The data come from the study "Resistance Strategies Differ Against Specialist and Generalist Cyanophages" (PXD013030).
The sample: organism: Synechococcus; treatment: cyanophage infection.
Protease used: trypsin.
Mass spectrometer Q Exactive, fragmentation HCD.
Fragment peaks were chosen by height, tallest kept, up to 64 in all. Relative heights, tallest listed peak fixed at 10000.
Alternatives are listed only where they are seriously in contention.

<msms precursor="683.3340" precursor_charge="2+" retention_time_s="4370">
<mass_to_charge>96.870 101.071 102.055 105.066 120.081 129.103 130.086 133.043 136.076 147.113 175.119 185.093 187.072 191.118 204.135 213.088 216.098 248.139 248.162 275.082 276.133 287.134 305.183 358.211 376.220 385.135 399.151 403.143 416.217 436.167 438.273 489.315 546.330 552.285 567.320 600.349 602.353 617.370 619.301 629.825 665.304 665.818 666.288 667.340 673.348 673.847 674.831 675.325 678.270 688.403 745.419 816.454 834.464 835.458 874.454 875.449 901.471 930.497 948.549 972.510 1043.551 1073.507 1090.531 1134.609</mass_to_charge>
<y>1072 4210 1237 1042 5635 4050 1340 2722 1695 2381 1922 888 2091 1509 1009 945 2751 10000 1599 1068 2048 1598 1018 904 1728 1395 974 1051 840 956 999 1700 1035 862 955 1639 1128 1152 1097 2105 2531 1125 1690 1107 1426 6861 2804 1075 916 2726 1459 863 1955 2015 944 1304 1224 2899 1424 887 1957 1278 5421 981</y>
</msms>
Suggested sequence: [Carbamidomethyl]-AFC[Carbamidomethyl]NQAQIQTK, 0.80
Peaks accounted for:
- a2, 248.139
- immonium F, 120.081
- y9, 1090.531
- a1, 101.071
- y1-H2O, 129.103
- y8, 930.497
- p-NH3++, 674.831
- y6, 688.403
- immonium C(cam), 133.043
- y1, 147.113
- b2, 276.133
- y3, 376.220
- y2, 248.162
- y1-NH3, 130.086
- y9-NH3, 1073.507
- y5, 617.370
- y10++, 619.301
- int(C[Carbamidomethyl]N), 275.082
- int(C[Carbamidomethyl]NQ), 403.143
- b3, 436.167
- b5, 678.270
- y3-H2O, 358.211
- y7, 816.454